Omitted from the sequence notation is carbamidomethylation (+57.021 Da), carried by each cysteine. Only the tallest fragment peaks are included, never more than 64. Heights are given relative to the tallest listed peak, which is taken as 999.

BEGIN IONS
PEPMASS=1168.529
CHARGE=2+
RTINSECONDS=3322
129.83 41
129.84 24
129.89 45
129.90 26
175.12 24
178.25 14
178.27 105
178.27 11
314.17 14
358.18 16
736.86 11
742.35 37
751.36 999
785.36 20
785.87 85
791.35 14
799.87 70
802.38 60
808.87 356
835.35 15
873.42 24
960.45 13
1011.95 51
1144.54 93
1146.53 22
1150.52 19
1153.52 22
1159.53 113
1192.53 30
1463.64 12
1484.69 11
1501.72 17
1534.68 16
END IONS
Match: LAEFSGDN[+0.9840]GGSRPSSAPSGGGGGGTR
Estimated confidence: very likely
PTMs: deamidation on N8; Matched intensity: 82%; Bonds covered: 8 of 25; From protein: DNA polymerase III subunit gamma/tau (dnaX, Q2KDY5); Organism: Rhizobium etli; Stretches of unproven order: L1-E3, F4-D7, G9-R12, P13-S14, P17-T25
Peak annotations:
- y1, 175.12
- b3, 314.17
- int. GGSR, 358.18
- y18-18(2+), 742.35
- y18(2+), 751.36
- y10-17, 785.36
- y19-18(2+), 799.87
- y10, 802.38
- y19(2+), 808.87
- b8, 835.35
- y11, 873.42
- y12, 960.45
- y23(2+), 1011.95
- y14, 1144.54
- precursor-18(2+), 1159.53
- b12, 1192.53
- b15, 1463.64
- y18-17, 1484.69
- y18, 1501.72
- b16, 1534.68

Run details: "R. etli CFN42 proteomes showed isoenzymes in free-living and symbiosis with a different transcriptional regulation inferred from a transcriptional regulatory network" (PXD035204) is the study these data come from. Source organism: Rhizobium etli CFN 42. Comparative proteomics of Rhizobium etli CFN42 grown free-living for 6 h in ammonium-succinate minimal medium versus bacteroids isolated from Phaseolus vulgaris nodules at 18 days post-inoculation. Protein profiles were used to identify condition-specific isoenzymes and to infer transcriptional regulatory networks for each state. The sample: strain: CFN42; material: free-living cells; setting: free-living culture; time: 6 h growth; medium: minimal medium with ammonium chloride and succinate. The protein sample was treated with trypsin for digestion. Spectra were acquired by HCD fragmentation; the instrument was LTQ.